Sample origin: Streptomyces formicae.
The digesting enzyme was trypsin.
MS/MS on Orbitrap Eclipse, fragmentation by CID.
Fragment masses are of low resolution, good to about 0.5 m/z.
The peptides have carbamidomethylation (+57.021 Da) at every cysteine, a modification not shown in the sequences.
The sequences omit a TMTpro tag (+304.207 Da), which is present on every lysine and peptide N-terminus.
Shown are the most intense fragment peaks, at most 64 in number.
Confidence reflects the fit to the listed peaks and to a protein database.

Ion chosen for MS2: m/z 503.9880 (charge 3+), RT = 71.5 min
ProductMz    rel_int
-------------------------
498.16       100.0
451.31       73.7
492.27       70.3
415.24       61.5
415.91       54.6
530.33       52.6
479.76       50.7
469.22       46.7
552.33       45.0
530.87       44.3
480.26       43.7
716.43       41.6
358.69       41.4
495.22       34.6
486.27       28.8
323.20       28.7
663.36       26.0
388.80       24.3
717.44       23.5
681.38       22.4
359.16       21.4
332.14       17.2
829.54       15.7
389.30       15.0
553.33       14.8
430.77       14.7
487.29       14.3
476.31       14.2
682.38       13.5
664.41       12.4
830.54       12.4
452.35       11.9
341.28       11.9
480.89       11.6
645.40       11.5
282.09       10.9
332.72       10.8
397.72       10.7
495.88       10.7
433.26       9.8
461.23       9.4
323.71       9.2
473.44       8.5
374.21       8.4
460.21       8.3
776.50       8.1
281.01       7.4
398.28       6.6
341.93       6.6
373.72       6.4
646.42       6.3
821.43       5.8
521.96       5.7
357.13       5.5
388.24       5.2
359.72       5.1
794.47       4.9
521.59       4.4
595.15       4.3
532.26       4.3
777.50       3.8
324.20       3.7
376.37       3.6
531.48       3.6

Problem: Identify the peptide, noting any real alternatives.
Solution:
1. VQLAIETK (0.99)

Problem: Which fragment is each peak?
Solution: 341.28 = y_3++ | 358.69 = b_4++ | 397.72 = y_4++ | 415.24 = b_5++ | 433.26 = y_5++ or y_1-H2O | 451.31 = y_1 | 452.35 = y_1 isotope | 479.76 = b_6++ | 498.16 = p-H2O+++ | 530.33 = b_7++ | 532.26 = b_2 | 552.33 = y_2 | 553.33 = y_2 isotope | 645.40 = b_3 | 646.42 = b_3 isotope | 663.36 = y_3-H2O | 681.38 = y_3 | 716.43 = b_4 | 717.44 = b_4 isotope | 794.47 = y_4 | 829.54 = b_5

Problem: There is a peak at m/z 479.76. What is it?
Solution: The m/z 479.76 peak is b_6++, meaning the first 6 residues (VQLAIE), charge 2+.

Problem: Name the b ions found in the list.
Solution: b2, b3, b4, b5, b6 and b7.